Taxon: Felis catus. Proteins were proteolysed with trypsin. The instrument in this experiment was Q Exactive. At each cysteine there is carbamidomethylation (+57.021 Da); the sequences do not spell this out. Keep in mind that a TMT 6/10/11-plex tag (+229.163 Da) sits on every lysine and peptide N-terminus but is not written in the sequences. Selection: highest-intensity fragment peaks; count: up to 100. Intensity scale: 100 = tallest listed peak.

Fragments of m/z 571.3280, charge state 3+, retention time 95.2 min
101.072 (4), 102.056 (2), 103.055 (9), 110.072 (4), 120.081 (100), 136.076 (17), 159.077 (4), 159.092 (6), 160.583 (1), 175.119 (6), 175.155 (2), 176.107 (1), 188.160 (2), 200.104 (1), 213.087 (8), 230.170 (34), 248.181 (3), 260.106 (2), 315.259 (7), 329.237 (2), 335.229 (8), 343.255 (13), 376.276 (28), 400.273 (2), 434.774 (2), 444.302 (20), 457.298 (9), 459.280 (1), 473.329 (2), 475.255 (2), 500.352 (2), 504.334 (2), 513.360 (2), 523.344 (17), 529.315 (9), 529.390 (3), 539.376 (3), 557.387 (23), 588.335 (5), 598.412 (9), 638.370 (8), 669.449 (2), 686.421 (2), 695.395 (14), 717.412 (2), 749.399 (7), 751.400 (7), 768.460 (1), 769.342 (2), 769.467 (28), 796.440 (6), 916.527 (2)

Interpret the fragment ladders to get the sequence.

Precursor m/z = 571.3280, charge = 3+, neutral mass = 1710.962 Da.

y ions in order from the C-terminus, measured from water plus a proton (19.018):
y1 376.276: +357.258 = K(+229.16)
y2 523.344: +147.068 = F
y3 638.370: +115.026 = D
y4 695.395: +57.025 = G
y5 796.440: +101.045 = T
Step from the final y ion to the whole peptide (MH+): 915.53 = a gap (residues unknown)

We read the b series from the N-terminus, starting from a proton (1.007):
b1 343.255: +342.248 = L/I with the terminal +229.16
b2 444.302: +101.047 = T
b3 557.387: +113.085 = L/I
b5 769.467: +212.080 = a mass that would fit D + P
b6 916.527: +147.060 = F

Partial sequence: LTL[212.080 Da]FTGDFK. Any L could be I.

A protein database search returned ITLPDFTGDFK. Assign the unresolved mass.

PD accounts for the 212.080 gap (calc. 212.080).
Total: 1710.960 Da calculated, 1710.962 Da from the precursor.

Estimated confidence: 99%
Interpreted peaks: 376.276: y1, 523.344: y2, 638.370: y3, 695.395: y4, 796.440: y5, 343.255: b1, 444.302: b2, 557.387: b3, 769.467: b5, 916.527: b6, 539.376: b3-18, 315.259: a1, 529.390: a3, 159.077: int TG, 213.087: int PD, 120.081: immonium F, 230.170: cleaved tag